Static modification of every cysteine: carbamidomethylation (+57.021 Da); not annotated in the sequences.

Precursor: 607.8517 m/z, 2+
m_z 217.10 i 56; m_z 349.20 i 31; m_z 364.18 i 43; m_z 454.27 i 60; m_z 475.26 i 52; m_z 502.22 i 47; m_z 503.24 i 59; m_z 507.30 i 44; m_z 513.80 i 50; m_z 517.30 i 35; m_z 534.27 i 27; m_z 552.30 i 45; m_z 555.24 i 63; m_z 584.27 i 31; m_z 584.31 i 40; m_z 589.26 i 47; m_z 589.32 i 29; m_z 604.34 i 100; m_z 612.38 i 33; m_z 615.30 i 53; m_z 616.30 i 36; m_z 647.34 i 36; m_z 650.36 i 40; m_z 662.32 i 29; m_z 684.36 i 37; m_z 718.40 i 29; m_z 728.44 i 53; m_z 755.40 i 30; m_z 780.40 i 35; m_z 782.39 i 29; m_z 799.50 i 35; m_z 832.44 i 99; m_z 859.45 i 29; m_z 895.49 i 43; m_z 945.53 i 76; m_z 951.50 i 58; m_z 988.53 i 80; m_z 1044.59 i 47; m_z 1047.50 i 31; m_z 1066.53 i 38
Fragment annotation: 517.30 = y5+ | 604.34 = y6+ +S | 832.44 = y8+ +DI | 945.53 = y9+ +L | 1044.59 = y10+ +V | 513.80 = y10-H2O++
Best hit: VAVLDISADIAK
ID confidence: 0.90
Modifications: none; Molecular formula: C54H95N13O18; Mass error: -2.4 ppm; Explained intensity: 22%; Bond coverage: 5 of 11; Source protein: Oxidoreductase, short-chain dehydrogenase/reductase (BruAb1_1617, Q57BP7); Residues: 43-54; Species: Brucella abortus; Precursor neutral mass: 1213.689 Da

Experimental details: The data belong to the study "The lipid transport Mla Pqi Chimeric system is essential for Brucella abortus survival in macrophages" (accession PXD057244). Taxonomy: Brucella abortus. Cells lysed with DDM buffer and sonicated; avidin blocking; MpcA-StrepTag affinity purification on MagStrep XT beads; FASP tryptic digestion; LC-MS/MS on a timsTOF Pro. Experimental condition: material: cell lysate; extract: Strep-tag affinity pull-down of MpcA (MagStrep XT beads). Protein digestion was performed with trypsin. Data acquired on timsTOF Pro.